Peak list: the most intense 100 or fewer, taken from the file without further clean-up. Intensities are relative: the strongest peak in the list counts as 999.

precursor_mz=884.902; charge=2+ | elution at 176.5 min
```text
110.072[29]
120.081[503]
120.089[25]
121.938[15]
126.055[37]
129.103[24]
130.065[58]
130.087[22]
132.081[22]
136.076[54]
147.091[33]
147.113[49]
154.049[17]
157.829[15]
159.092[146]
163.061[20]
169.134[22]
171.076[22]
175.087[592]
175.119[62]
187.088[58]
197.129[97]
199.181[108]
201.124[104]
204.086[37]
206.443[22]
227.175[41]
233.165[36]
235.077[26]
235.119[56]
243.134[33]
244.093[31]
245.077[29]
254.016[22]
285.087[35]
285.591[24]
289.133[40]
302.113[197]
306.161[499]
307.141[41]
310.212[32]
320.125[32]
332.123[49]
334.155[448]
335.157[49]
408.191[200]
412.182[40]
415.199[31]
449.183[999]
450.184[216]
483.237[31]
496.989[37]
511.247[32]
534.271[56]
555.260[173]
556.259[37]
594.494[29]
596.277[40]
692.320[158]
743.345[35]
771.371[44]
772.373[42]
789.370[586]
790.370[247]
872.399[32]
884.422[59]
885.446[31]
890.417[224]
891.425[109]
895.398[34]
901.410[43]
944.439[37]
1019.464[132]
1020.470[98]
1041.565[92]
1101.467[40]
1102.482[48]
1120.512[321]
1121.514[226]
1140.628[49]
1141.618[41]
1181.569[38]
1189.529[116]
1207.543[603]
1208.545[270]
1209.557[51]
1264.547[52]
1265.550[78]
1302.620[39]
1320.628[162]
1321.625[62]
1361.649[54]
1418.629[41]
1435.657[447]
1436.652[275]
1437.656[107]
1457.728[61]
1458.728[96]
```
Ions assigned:
147.113	y1
307.141	y2
408.191	y3
555.260	y4
692.320	y5
789.370	y6
890.417	y7
1019.464	y8
1120.512	y9
1207.543	y10
1320.628	y11
1435.657	y12
334.155	b2
449.183	b3
129.103	y1-H2O
130.087	y1-NH3
289.133	y2-H2O
1189.529	y10-H2O
1302.620	y11-H2O
1418.629	y12-NH3
306.161	a2
201.124	int. LS
235.119	int. PH
302.113	int. WD
415.199	int. WDL
483.237	int. TPHF
110.072	Imm-H
120.081	Imm-F
159.092	Imm-W
335.157	b2+i
450.184	b3+i
556.259	y4+i
790.370	y6+i
891.425	y7+i
1020.470	y8+i
1121.514	y9+i
1208.545	y10+i
1209.557	y10+2i
1321.625	y11+i
1436.652	y12+i
1437.656	y12+2i
Candidates:
  FWDLSTETPHFTC[Carbamidomethyl]K [confident]
Monoisotopic mass: 1767.7927 Da
Intensity explained: 74%
Bond coverage: 12 of 13
Protein's organism: Homo sapiens
Stretches of unproven order: F1-W2

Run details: Taxonomy: Homo sapiens. The peptides result from digestion with trypsin. The spectra were recorded with HCD fragmentation.